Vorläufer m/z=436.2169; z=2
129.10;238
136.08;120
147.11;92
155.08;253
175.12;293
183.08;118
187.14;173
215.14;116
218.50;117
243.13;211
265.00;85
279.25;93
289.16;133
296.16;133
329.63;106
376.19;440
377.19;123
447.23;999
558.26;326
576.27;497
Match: (pyro)-QALEASNR - 0.99
Modifications: cyclisation to pyroglutamate on the N-terminus
Chemical formula: C35H58N12O14
Precursor error: -0.3 ppm
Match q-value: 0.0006
Precursor neutral mass: 870.419 Da
Order not fixed by the main ion series: Q1-A2
Ion assignments: a(2) = 155.08, y(1) = 175.12, b(2) = 183.08, int. LE-CO = 215.14, int. LE = 243.13, y(2) = 289.16, b(3) = 296.16, y(3) = 376.19, y(4) = 447.23, y(5)-H2O = 558.26, y(5) = 576.27

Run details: The proteins had been digested by trypsin. Acquired on Q Exactive HF.